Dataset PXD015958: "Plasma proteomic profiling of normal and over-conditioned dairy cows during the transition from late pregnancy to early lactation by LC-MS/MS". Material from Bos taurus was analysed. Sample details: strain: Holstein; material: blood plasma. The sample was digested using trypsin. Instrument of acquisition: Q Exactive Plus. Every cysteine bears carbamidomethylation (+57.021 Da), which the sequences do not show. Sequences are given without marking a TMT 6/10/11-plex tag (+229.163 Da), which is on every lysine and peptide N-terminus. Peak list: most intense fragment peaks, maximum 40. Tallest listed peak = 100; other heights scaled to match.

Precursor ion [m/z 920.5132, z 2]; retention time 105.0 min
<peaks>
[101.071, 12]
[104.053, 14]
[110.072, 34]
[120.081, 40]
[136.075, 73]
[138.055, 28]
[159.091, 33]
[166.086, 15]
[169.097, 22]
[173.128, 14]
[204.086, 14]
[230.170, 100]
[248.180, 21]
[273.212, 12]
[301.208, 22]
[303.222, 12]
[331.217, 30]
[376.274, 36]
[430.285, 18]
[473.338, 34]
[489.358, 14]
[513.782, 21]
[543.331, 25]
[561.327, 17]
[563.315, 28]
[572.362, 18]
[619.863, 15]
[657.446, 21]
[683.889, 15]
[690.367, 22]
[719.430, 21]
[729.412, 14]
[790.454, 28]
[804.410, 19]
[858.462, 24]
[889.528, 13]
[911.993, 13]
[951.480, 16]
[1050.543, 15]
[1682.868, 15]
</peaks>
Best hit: TVMENFVAFVD[-18.0106]K (probable, 90%)
Modified residues: dehydration on D11
Calculated mass: 1839.0006 Da
Precursor mass error: +6.1 ppm
Cleavages seen: 10 of 11
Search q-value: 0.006
Taxon: Bos taurus
Measured neutral mass: 1839.012 Da
Order taken from the database: V10-D11
Matched peaks:
- y1 +K, 376.274
- y3 +VD[-18.0106], 572.362
- y4 +F, 719.430
- y5 +A, 790.454
- y6 +V, 889.528
- b1 +T, 331.217
- b2 +V, 430.285
- b3 +M, 561.327
- b4 +E, 690.367
- b5 +N, 804.410
- b6 +F, 951.480
- b7 +V, 1050.543
- a1, 303.222
- p-NH3²⁺, 911.993
- Imm-M, 104.053
- Imm-F, 120.081
- cleaved tag, 230.170